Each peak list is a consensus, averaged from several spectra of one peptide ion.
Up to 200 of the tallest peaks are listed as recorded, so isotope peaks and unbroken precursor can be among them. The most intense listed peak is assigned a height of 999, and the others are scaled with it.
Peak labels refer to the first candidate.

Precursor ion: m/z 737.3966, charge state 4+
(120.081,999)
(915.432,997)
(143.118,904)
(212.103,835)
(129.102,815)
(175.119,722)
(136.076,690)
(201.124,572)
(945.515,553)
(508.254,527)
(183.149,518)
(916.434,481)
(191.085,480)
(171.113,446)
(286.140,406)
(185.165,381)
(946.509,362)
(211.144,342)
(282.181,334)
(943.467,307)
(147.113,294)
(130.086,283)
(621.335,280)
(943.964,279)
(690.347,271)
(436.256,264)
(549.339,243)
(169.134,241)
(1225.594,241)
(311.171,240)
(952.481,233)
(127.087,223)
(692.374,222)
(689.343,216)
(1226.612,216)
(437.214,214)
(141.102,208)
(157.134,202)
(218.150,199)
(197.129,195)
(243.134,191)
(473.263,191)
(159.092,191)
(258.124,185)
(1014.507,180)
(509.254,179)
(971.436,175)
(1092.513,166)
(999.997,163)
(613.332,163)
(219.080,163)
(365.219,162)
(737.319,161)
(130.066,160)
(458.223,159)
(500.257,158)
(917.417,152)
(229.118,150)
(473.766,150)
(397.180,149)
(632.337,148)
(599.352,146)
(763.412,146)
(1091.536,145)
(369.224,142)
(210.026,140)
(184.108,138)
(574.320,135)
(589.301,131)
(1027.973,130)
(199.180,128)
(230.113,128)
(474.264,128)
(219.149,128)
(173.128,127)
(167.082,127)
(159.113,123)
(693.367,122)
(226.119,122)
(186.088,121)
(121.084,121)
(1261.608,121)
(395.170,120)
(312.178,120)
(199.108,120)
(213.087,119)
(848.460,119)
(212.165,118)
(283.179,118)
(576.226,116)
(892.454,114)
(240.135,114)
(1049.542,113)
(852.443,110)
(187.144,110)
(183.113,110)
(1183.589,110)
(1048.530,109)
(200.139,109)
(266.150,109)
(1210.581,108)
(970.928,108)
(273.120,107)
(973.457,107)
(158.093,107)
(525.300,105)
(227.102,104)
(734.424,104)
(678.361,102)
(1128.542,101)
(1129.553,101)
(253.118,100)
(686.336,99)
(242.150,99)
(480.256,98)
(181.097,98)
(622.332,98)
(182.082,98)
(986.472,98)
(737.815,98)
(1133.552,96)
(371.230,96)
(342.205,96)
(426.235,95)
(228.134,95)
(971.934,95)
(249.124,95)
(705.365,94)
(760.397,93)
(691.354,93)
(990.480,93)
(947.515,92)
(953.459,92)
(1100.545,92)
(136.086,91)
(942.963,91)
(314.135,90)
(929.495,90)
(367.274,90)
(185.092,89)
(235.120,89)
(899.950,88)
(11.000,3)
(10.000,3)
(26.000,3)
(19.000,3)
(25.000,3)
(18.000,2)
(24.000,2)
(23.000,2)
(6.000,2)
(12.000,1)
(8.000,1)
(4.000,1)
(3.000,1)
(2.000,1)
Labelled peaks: y1 at 147.113; y2 at 218.150; y3 at 365.219; y3++ at 183.113; y4 at 436.256; y5 at 549.339; y7 at 734.424; y8 at 848.460; y9 at 945.515; y9++ at 473.263; y13++ at 705.365; b2 at 219.080; b5 at 500.257; b6 at 613.332; y1-H2O at 129.102; y1-NH3 at 130.086; y2-H2O at 200.139; y2-NH3 at 201.124; a2 at 191.085; internal APA at 240.135; internal PAL at 282.181; internal PSE at 314.135; internal PNNA at 397.180; imm F at 120.081; imm F 13C at 121.084; y9++ 13C at 473.766; y9++ 13C2 at 474.264; y9 13C at 946.509; y9 13C2 at 947.515
Sequence: M[+15.9949]APALLTGN[+0.9840]TIVIKPSEFTPNNAIAFAK, 90%
Modified residues: oxidation on M1 and deamidation on N9 | Formula: C134H216N32O40S | Theoretical neutral mass: 2945.5572 Da | Bond coverage: 12 of 27 | Order taken from the database: M1-A2, P3-L5, T7-P15, S16-T19, N22-A23

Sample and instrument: Species: Escherichia coli. Fragmentation type: HCD.